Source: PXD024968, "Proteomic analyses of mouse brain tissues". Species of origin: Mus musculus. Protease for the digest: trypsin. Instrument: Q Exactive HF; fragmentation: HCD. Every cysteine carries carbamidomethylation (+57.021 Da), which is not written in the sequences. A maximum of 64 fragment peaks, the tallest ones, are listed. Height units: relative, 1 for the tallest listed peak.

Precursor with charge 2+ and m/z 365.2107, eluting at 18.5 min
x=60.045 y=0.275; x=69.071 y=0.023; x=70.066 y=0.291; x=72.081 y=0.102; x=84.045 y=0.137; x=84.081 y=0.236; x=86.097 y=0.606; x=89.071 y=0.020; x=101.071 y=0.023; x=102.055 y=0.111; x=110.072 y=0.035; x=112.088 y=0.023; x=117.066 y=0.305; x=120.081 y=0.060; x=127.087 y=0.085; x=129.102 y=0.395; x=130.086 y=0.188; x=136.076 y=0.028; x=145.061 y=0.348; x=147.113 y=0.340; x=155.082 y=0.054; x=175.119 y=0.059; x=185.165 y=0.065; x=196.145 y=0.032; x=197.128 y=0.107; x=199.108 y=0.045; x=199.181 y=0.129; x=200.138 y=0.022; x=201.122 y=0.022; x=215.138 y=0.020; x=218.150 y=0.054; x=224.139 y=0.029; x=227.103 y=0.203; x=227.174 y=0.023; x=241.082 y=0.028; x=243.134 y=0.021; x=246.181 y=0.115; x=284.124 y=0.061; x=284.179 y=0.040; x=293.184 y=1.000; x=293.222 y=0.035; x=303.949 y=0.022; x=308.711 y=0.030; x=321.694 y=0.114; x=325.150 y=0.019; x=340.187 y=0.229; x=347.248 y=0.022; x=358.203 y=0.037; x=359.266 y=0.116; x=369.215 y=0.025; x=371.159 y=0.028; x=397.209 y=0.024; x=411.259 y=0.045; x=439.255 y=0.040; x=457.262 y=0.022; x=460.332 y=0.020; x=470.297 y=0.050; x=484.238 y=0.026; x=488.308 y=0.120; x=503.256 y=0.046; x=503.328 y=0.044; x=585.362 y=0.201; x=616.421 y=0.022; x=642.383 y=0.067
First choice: SGPEIVK
Confidence: 0.95
PTMs: none
Elemental formula: C32H56N8O11
Calculated mass: 728.4069 Da
Share of listed intensity explained: 84%
Bonds covered: 6 of 6
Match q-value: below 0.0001
Peaks accounted for: 293.184 = y5++, 86.097 = L/I immonium, 129.102 = y1-H2O, 145.061 = b2, 147.113 = y1, 117.066 = a2, 70.066 = P immonium, 60.045 = a1, 84.081 = K-NH3 immonium, 340.187 = internal PEI, 227.103 = internal PE, 585.362 = y5, 130.086 = y1-NH3, 84.045 = E-H2O immonium, 488.308 = y4, 359.266 = y3, 246.181 = y2, 321.694 = y6++, 102.055 = E immonium, 72.081 = V immonium, 127.087 = internal GP-CO, 642.383 = y6, 284.124 = internal GPE, 155.082 = internal GP, 470.297 = y4-H2O, 199.108 = internal PE-CO, 284.179 = y5-H2O++, 439.255 = internal PEIV, 371.159 = b4, 484.238 = b5, 397.209 = internal GPEI, 243.134 = internal EI, 215.138 = internal EI-CO